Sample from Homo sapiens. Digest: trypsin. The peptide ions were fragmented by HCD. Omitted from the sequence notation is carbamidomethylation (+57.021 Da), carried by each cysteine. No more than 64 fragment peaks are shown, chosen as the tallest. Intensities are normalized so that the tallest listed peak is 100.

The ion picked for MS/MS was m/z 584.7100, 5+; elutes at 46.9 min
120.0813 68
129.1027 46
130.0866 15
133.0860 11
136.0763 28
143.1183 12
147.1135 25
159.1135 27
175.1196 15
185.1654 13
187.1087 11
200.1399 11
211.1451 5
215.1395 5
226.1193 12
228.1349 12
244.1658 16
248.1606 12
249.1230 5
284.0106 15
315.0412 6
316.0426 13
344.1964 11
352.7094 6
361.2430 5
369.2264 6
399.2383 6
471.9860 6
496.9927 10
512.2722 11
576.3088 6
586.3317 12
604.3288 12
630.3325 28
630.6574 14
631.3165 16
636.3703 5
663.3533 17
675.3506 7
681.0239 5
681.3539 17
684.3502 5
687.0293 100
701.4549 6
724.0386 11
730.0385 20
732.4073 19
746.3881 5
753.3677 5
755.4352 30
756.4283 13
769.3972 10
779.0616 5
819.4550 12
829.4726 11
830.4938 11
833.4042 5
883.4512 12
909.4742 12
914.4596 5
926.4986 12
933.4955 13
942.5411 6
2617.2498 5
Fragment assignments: y1 +K (147.1135); y2 +T (248.1606); y3 +I (361.2430); y5 +QN[+0.9840] (604.3288); y7 +SK (819.4550); y8 +N (933.4955); y16³⁺ (630.3325); y17³⁺ +V (663.3533); y18³⁺ +A (687.0293); y20³⁺ +FE (779.0616); b2 +SV (187.1087); b7 (732.4073); b20³⁺ (730.0385); y1-H2O (129.1027); y1-NH3 (130.0866); b9-H2O (914.4596); b14-NH3²⁺ (756.4283); a2 (159.1135); int(IT) (215.1395); int(SKQ) (344.1964); int(KGVN) (399.2383); F immonium (120.0813)
Rank 1: SVKGVNFEAVLRVEEEEANSKQN[+0.9840]ITK
Confidence: 0.65
Also possible: SVKGVNFEAVLRVEEEEANSKQ[+0.9840]NITK (0.30)
Too few site-determining ions to place the modification firmly.
Organism: Homo sapiens